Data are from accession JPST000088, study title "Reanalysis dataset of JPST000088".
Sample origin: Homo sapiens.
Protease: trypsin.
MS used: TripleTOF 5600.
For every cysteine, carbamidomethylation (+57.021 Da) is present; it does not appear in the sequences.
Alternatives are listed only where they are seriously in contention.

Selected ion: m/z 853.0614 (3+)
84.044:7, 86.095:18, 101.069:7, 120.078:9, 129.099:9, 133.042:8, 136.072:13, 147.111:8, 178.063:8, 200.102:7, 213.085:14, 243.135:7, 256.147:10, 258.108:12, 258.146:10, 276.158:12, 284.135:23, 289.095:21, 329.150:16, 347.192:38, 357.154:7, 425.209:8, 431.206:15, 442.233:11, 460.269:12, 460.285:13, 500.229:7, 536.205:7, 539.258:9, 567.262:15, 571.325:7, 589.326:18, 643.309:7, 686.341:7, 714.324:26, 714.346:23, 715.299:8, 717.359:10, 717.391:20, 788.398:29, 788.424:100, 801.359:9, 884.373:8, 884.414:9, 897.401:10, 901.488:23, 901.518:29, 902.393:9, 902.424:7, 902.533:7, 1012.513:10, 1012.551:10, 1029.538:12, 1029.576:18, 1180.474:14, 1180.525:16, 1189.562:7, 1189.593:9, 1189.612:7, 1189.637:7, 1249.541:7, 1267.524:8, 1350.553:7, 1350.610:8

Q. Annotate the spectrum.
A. y7 = 788.424 | y3 = 347.192 | b6 = 714.324 | y8 = 901.488 | int CQ = 289.095 | y6 = 717.391 | y5 = 589.326 | Imm-L/I = 86.095 | y9 = 1029.576 | b5 = 567.262 | int PWF = 431.206 | int PD = 213.085 | b10 = 1180.474 | int QE = 258.108 | y2 = 276.158 | y4 = 460.269 | int IAQE = 442.233 | y2-H2O = 258.146 | y9-NH3 = 1012.513 | b7 = 801.359 | y10 = 1189.593 | b8 = 902.393 | a5 = 539.258 | Imm-C(cam) = 133.042 | y1 = 147.111 | b11 = 1267.524 | int EI = 243.135 | int AQ = 200.102 | b11-H2O = 1249.541 | b12-H2O = 1350.553 | Imm-E-H2O = 84.044

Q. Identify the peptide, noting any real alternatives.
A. APDPWFSTYDSTCQIAQEIAEK, probability 99%

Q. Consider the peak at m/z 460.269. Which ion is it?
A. m/z: 460.269 | Ion: y4 | Description: the last 4 residues (IAEK), charge 1+

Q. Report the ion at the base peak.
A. The ion at m/z 788.424 is y7, corresponding to the last 7 residues (AQEIAEK), charge 1+.

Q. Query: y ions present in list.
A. y1, y2, y3, y4, y5, y6, y7, y8, y9 and y10.

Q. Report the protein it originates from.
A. Syntaxin-8 (STX8, Q9UNK0), residues 2 to 23.